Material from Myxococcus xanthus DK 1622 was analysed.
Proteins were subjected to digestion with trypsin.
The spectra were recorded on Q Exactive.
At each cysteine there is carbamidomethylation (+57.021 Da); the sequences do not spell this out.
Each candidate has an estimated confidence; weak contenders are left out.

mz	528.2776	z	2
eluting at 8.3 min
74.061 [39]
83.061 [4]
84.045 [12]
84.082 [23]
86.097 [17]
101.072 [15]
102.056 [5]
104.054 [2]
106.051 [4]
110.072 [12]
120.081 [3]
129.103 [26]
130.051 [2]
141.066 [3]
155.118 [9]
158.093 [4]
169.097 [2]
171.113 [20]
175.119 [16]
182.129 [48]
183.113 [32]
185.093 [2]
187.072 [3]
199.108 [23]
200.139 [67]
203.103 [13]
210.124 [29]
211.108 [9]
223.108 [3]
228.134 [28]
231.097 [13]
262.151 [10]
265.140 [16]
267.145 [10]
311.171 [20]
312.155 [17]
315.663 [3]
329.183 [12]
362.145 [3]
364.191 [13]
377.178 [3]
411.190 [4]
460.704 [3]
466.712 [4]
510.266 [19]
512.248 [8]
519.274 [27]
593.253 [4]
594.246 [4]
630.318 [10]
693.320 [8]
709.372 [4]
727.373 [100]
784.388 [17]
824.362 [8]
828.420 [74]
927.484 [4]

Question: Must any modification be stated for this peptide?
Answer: No, none to report.

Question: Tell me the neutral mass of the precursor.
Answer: Mass (neutral) 1054.541 Da, computed as (m/z − 1.00728) × 2.

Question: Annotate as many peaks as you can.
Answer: 175.119 y_1 +R, 265.140 y_5^2, 630.318 y_6 +T, 315.663 y_6^2, 727.373 y_7 +P, 364.191 y_7^2, 828.420 y_8 +T, 927.484 y_9 +V, 228.134 b_2 +QV, 329.183 b_3 +T, 158.093 y_1-NH3, 512.248 y_5-NH3, 210.124 b_2-H2O, 211.108 b_2-NH3, 311.171 b_3-H2O, 312.155 b_3-NH3, 101.072 a_1, 200.139 a_2, 519.274 precursor-H2O^2, 169.097 int PA, 171.113 int TP-CO, 187.072 int GE, 199.108 int TP, 74.061 Imm-T, 84.045 Imm-E-H2O, 102.056 Imm-E

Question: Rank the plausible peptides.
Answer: QVTPTPAGER
Conf.: 0.99

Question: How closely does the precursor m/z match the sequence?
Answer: m/z (calc) = 528.2776; error = -0.1 ppm.

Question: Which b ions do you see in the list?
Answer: b2 and b3.

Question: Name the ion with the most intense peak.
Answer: Ion y_7 is the peak at m/z 727.373: the last 7 residues (PTPAGER), charge 1+.